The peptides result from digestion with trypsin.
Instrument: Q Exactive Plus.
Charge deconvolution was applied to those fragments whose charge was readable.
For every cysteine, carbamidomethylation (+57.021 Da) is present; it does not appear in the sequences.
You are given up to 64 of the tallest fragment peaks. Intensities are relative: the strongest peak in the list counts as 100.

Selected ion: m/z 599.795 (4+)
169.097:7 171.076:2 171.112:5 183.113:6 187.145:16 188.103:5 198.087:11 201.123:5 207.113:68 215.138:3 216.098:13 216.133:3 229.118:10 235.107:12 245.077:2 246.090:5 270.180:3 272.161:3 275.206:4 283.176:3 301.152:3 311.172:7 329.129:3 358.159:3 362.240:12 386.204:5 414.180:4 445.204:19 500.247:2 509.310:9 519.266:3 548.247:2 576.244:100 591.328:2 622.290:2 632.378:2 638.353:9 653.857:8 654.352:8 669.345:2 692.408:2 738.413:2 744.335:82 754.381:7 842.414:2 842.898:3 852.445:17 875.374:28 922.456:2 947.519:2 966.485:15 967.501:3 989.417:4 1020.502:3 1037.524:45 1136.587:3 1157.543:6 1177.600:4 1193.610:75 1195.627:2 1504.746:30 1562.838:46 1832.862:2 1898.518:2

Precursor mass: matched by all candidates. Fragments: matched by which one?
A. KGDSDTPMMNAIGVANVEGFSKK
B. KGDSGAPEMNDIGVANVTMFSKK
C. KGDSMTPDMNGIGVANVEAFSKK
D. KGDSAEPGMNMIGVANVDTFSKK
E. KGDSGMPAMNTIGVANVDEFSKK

Option E. Ion matches (b and y): 4 for A, 6 for B, 4 for C, 4 for D and 17 for E.

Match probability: 0.99
Assigned peaks:
mz,ion
275.206,y2
362.240,y3
509.310,y4
638.353,y5
852.445,y7
966.485,y8
1037.524,y9
519.266,y9²⁺
1136.587,y10
1193.610,y11
653.857,y12²⁺
301.152,b3
445.204,b5
576.244,b6
744.335,b8
875.374,b9
989.417,b10
1020.502,y9-NH3
1504.746,y14-NH3
169.097,b2-NH3
548.247,a6
171.112,int. IG
187.145,int. TI-CO
188.103,int. NT-CO
198.087,int. NT-H2O
207.113,int. FS-CO
215.138,int. TI
216.098,int. NT
216.133,int. SK
235.107,int. FS
245.077,int. DE
246.090,int. MN
270.180,int. IGV
272.161,int. TIG
386.204,int. NTIG
414.180,int. PAMN
654.352,y12²⁺ isotope